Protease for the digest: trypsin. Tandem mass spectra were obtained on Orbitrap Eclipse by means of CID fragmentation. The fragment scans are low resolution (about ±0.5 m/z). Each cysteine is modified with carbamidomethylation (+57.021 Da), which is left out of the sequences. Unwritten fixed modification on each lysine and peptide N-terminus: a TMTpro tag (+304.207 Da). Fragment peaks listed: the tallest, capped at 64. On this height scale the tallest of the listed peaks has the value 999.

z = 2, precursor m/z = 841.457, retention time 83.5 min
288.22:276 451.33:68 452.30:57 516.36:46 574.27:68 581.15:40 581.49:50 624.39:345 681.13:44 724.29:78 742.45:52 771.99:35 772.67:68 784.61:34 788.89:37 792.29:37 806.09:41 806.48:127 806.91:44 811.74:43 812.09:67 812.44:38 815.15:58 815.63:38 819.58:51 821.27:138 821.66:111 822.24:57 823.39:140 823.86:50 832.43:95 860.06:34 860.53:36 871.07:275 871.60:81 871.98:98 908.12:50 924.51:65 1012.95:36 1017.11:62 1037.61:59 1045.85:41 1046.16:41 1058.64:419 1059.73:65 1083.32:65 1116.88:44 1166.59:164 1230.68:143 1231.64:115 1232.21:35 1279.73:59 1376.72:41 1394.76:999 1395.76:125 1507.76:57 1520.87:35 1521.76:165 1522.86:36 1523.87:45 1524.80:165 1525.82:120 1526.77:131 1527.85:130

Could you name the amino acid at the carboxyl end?
Arginine (R)

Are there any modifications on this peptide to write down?
No, nothing to report.

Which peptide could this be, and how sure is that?
1. FGDGAATLEIDIR [99%]

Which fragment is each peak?
288.22 y(2), 516.36 y(4), 1058.64 y(10), 1230.68 y(12), 452.30 b(1), 624.39 b(3), 823.39 b(6), 924.51 b(7), 1037.61 b(8), 1166.59 b(9), 1279.73 b(10), 1394.76 b(11), 1507.76 b(12), 806.48 b(6)-NH3, 1376.72 b(11)-H2O, 832.43 precursor-H2O^2+, 1059.73 y(10) iso1, 1231.64 y(12) iso1, 1395.76 b(11) iso1